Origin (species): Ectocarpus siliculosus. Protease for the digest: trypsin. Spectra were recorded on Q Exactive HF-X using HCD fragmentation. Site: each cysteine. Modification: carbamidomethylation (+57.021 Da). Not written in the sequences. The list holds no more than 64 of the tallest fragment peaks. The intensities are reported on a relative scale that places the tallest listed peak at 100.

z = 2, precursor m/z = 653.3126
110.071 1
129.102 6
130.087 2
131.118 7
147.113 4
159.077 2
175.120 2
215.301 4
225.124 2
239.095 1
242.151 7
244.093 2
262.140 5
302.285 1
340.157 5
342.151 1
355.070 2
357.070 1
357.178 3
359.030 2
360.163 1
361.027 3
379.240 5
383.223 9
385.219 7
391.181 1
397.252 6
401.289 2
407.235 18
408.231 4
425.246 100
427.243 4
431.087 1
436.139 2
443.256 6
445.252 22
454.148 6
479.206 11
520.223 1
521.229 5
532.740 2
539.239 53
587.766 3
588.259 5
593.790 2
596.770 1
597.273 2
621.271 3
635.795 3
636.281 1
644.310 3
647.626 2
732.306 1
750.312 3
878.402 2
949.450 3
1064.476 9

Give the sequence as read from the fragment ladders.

The precursor at m/z 653.3126, charge 2+, has a neutral mass of 1304.611 Da.

The y series is read from the C-terminus and starts from water plus a proton (19.018):
y1 147.113: +128.095 = K
y2 262.140: +115.027 = D
y3 391.181: +129.041 = E
y4 520.223: +129.042 = E
y5 621.271: +101.048 = T
y6 750.312: +129.041 = E
y7 878.402: +128.090 = K
y8 949.450: +71.048 = A
y9 1064.476: +115.026 = D
From the final y ion to the whole peptide (MH+): 241.14 = possibly L/I + Q

b ions read from the N-terminal end; the starting point is a proton (1.007):
b2 242.151: +241.144 = possibly L/I + Q
b3 357.178: +115.027 = D

Combined: {241.144}DAKETEEDK. These steps give only the mass of each gap.

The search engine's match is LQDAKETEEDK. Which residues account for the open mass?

241.144 Da is LQ, whose residues add up to 241.143.
Total: 1304.610 Da calculated, 1304.611 Da from the precursor.

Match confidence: 0.99
Peak labels: 129.102 is y1-18 | 130.087 is y1-17 | 147.113 is y1 | 225.124 is b2-17 | 242.151 is b2 | 262.140 is y2 | 357.178 is b3 | 391.181 is y3 | 520.223 is y4 | 532.740 is y9(2+) | 587.766 is y10-18(2+) | 588.259 is y10-17(2+) | 596.770 is y10(2+) | 621.271 is y5 | 644.310 is precursor-18(2+) | 732.306 is y6-18 | 750.312 is y6 | 878.402 is y7 | 949.450 is y8 | 1064.476 is y9